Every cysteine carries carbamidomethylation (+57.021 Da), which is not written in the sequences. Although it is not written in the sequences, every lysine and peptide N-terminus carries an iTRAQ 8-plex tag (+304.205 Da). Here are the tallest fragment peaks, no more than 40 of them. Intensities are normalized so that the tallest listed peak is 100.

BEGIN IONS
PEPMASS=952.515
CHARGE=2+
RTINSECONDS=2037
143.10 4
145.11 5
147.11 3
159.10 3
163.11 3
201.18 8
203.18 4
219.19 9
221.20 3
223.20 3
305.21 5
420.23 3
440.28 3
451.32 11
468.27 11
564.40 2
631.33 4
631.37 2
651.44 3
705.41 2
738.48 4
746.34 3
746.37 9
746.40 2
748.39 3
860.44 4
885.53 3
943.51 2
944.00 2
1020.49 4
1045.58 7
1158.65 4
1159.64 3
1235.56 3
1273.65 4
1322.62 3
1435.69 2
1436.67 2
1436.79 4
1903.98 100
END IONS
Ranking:
* YYDLCFSSLK (confidence 0.99)
Monoisotopic mass: 1903.0011 Da; Matched intensity: 30%
Peak annotations:
| m/z | ion |
|---|---|
| 468.27 | b1 |
| 451.32 | y1 |
| 746.37 | b3 |
| 1045.58 | y6 |
| 305.21 | whole tag |
| 738.48 | y4 |
| 631.33 | b2 |
| 1158.65 | y7 |
| 651.44 | y3 |
| 885.53 | y5 |
| 440.28 | a1 |
| 1235.56 | b7-H2O |
| 1322.62 | b8-H2O |
| 564.40 | y2 |
| 943.51 | precursor-H2O++ |
| 1435.69 | b9-H2O |
| 944.00 | precursor-NH3++ |

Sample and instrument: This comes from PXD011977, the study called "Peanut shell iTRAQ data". Sample species: Arachis hypogaea. Digested with trypsin. The instrument used was TripleTOF 5600.